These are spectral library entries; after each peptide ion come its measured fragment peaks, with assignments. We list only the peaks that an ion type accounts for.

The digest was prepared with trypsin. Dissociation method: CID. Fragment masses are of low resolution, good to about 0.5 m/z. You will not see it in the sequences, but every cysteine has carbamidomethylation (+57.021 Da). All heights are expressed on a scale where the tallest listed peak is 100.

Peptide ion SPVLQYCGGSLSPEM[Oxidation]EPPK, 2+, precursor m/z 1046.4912
	341.06 = 27 [y3]
	843.08 = 100 [y7]
	844.09 = 57 [y7 13C]
	904.85 = 31 [y16++]
	905.47 = 32 [b8]
	930.13 = 73 [y8]
	931.08 = 46 [y8 13C]
ID confidence: 98%

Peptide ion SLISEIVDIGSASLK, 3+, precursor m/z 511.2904
	201.05 = 10 [b2 or b4++]
	314.09 = 5 [b3]
	338.17 = 9 [y7++]
	371.67 = 22 [b7++]
	395.58 = 22 [y8++]
	418.04 = 5 [y4]
	485.74 = 100 [b9++]
	502.14 = 35 [y10++]
	562.08 = 86 [y6]
	563.10 = 25 [y6 13C]
	643.30 = 20 [b6]
	644.19 = 8 [b6 13C]
	657.27 = 10 [y13-H2O++ or y7-H2O]
	666.38 = 41 [y13++]
	675.18 = 6 [y7]
	724.20 = 7 [b7-H2O]
	742.15 = 13 [b7]
	790.07 = 13 [y8]
	791.07 = 7 [y8 13C]
	857.18 = 24 [b8]
	858.16 = 12 [b8 13C]
ID confidence: 99%